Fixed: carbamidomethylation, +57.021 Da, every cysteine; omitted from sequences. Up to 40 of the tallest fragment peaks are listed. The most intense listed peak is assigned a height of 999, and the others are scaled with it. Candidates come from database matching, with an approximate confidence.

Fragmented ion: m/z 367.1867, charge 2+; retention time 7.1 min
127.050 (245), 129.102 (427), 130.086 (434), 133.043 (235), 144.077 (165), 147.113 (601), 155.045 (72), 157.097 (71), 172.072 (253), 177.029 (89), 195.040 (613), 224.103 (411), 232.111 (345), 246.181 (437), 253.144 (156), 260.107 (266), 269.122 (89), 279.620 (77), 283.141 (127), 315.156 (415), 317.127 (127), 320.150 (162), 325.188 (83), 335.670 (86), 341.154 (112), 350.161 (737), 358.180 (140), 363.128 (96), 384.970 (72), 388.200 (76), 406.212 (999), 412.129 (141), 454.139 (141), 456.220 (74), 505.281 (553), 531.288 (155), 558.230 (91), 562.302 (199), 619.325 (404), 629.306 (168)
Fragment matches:
129.102	y1-H2O
130.086	y1-NH3
133.043	C(cam) immonium
144.077	a2
147.113	y1
155.045	b2-NH3
157.097	int. GV
172.072	b2
232.111	int. VC-CO
246.181	y2
253.144	y4++
260.107	int. VC
317.127	int. GVC
358.180	prec-H2O++
388.200	y3-H2O
406.212	y3
505.281	y4
562.302	y5
619.325	y6
Candidate: NGGVCVK
ID confidence: 99%
PTMs: only the fixed ones
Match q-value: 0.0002
Protein match: trypsin (habp2, A0A1S3N3C0)
Protein positions: 167-173
Precursor neutral mass: 732.359 Da

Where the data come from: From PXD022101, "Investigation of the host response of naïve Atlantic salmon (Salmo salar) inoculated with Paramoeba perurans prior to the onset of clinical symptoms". The sample under study is from Salmo salar. The sample: material: blood serum. Proteolytic enzyme: trypsin. Instrument = Q Exactive; fragmentation = HCD.